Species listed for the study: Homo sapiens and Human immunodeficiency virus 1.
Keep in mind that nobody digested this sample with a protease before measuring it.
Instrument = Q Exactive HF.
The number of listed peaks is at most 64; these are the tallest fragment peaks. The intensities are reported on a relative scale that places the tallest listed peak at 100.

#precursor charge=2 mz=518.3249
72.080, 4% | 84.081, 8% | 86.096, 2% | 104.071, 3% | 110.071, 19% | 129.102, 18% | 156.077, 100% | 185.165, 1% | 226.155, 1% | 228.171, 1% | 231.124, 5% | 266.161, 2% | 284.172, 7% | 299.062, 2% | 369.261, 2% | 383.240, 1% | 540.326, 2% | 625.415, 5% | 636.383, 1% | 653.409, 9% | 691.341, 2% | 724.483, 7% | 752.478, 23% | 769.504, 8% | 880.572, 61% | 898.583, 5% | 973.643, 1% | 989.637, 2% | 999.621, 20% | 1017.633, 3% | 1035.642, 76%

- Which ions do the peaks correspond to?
  156.077 is y1 | 284.172 is y2 | 383.240 is y3 | 369.261 is b3 | 540.326 is b5 | 653.409 is b6 | 752.478 is b7 | 880.572 is b8 | 266.161 is y2-H2O | 636.383 is b6-NH3 | 185.165 is a2 | 625.415 is a6 | 724.483 is a7 | 1035.642 is precursor | 228.171 is int VK | 72.080 is immonium V | 84.081 is immonium K-NH3 | 86.096 is immonium L/I | 110.071 is immonium H

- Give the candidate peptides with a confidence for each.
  {"VIRGNIVKH": "confident, 99%"}

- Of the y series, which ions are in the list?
  y1, y2 and y3.

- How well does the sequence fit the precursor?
  Expected m/z 518.3247; deviation +0.3 ppm.